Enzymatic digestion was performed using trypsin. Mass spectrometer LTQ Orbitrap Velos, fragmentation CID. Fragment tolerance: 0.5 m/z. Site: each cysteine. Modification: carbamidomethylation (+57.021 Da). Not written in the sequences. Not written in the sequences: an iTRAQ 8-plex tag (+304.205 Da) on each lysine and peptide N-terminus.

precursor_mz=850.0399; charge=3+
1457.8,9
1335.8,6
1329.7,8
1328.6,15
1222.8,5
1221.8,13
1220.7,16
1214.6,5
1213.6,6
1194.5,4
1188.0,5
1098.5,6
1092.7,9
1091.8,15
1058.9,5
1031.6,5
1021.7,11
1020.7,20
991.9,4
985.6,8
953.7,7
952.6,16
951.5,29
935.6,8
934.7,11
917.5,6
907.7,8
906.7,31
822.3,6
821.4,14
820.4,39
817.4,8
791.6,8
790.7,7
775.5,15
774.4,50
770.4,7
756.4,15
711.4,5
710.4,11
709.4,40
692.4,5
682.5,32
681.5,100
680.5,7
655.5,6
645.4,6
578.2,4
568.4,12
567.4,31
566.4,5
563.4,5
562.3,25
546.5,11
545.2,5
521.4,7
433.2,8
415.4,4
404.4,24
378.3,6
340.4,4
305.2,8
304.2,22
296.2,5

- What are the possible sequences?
  VYNPQNAEDDM(+15.99)IEM(+15.99)EEER, probability 0.99

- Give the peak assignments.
  m/z 304.2: y2 +ER
m/z 433.2: y3 +E
m/z 562.3: y4 +E
m/z 709.4: y5 +M(+15.99)
m/z 951.5: y7 +IE
m/z 1098.5: y8 +M(+15.99)
m/z 1213.6: y9 +D
m/z 1328.6: y10 +D
m/z 1457.8: y11 +E
m/z 934.7: y15^2
m/z 404.4: b1 +V
m/z 567.4: b2 +Y
m/z 681.5: b3 +N
m/z 906.7: b5 +PQ
m/z 1020.7: b6 +N
m/z 1091.8: b7 +A
m/z 546.5: b7^2
m/z 1220.7: b8 +E
m/z 1335.8: b9 +D
m/z 415.4: y3-18
m/z 545.2: y4-17
m/z 692.4: y5-17
m/z 820.4: y6-18
m/z 563.4: y4 iso1
m/z 568.4: b2 iso1
m/z 682.5: b3 iso1
m/z 710.4: y5 iso1
m/z 821.4: y6-18 iso1
m/z 907.7: b5 iso1
m/z 952.6: y7 iso1
m/z 1021.7: b6 iso1
m/z 1092.7: b7 iso1
m/z 1214.6: y9 iso1
m/z 1221.8: b8 iso1
m/z 1329.7: y10 iso1

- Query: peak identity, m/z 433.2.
  The identity of the m/z 433.2 peak is y3: the last 3 residues (EER), charge 1+.

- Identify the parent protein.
  Nucleobindin-2 (Nucb2, Q9JI85, Rattus norvegicus), residues 277 to 294.

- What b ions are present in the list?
  b1, b2, b3, b5, b6, b7, b8 and b9.